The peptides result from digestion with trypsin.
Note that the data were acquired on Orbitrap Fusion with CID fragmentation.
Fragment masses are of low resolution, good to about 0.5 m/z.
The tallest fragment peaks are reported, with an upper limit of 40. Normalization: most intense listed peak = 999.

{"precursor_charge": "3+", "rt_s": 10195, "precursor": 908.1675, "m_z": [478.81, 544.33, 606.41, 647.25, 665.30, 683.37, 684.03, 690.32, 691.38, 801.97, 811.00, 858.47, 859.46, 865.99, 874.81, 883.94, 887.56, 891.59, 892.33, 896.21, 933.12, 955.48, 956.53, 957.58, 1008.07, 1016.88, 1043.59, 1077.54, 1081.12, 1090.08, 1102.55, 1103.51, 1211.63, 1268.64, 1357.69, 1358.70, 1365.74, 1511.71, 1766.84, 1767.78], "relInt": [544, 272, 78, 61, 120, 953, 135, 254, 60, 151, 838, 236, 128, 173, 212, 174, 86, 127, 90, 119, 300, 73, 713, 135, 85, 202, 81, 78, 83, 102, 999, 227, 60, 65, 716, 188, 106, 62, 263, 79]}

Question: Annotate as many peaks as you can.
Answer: 544.33 [y3+] | 606.41 [y10++] | 683.37 [y12++] | 690.32 [b6+] | 801.97 [y15-H2O++] | 811.00 [y15++] | 858.47 [b8+] | 859.46 [y6+] | 883.94 [b18++] | 933.12 [y17++] | 955.48 [b9+] | 956.53 [y7+] | 957.58 [y7+ M+1] | 1016.88 [y19++ or b21++] | 1043.59 [y8+] | 1081.12 [b22-H2O++] | 1090.08 [b22++] | 1102.55 [b10+] | 1103.51 [b10+ M+1] | 1211.63 [y10+] | 1268.64 [y11+] | 1357.69 [b13+] | 1358.70 [b13+ M+1] | 1365.74 [y12+] | 1511.71 [b15+] | 1766.84 [b18+]

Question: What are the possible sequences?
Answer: (+42.01)-AQVLHVPAPFPGTPGPASPPAFPAK(+229.16)
Probability: 99%

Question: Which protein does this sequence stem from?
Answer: KN motif and ankyrin repeat domain-containing protein 2 (KANK2, Q63ZY3), residues 2 to 26.